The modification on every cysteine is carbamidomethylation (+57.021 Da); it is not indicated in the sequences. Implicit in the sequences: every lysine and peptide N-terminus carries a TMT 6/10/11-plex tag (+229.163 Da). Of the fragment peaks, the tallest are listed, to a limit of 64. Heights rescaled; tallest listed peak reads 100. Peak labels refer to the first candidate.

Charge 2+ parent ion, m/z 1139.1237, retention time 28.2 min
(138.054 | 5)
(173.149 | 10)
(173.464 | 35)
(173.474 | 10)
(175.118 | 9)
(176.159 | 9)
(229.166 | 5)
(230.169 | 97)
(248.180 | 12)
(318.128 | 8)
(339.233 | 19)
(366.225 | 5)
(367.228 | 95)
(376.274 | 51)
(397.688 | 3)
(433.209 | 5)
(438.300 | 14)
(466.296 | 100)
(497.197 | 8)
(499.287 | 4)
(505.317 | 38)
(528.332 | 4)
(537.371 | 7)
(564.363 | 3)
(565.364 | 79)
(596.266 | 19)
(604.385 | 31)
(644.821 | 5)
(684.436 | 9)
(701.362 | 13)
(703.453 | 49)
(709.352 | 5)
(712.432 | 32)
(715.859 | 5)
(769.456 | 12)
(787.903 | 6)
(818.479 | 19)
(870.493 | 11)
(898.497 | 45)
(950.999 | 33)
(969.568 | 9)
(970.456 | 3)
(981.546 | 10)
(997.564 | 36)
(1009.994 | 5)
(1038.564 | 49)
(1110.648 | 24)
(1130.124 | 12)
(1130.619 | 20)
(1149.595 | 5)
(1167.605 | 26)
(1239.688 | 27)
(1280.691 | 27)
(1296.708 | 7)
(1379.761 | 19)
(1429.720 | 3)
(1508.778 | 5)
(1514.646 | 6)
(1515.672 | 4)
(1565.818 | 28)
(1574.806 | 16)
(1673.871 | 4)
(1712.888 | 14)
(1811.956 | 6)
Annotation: b2 at 466.296 | whole tag at 230.169 | b1 at 367.228 | b3 at 565.364 | y1 at 376.274 | y4 at 703.453 | y7 at 1038.564 | b6 at 898.497 | y2 at 505.317 | b7 at 997.564 | b4 at 712.432 | y3 at 604.385 | y12 at 1565.818 | y9 at 1280.691 | b9 at 1239.688 | y8 at 1167.605 | b8 at 1110.648 | prec-17^2+ at 1130.619 | y10 at 1379.761 | a1 at 339.233 | y5 at 818.479 | b12 at 1574.806 | a2 at 438.300 | y13 at 1712.888 | b5 at 769.456 | prec-18^2+ at 1130.124 | y6 at 981.546 | a4 at 684.436 | a7 at 969.568 | b10 at 1296.708 | a3 at 537.371 | y14 at 1811.956 | b12^2+ at 787.903 | y8-18 at 1149.595 | VFGE internal at 433.209 | b13 at 1673.871
Match: HVVFGEVLEGYDVVEK
Conf.: confident
Modifications: only the fixed ones
Mass error: -5.7 ppm
Explained intensity: 81%
Neutral mass: 2276.233 Da

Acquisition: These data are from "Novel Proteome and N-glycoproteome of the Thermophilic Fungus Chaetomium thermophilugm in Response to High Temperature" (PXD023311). The sample derives from Thermochaetoides thermophila. Recorded for this sample: strain: CGMCC 3.17990; material: mycelium; medium: CCM medium; time: 3 days growth; temperature: 30, 50 and 55 °C mixed in one TMT set; fraction: 14. enzyme=trypsin. The mass spectrometer used was Q Exactive Plus, with HCD as the fragmentation method.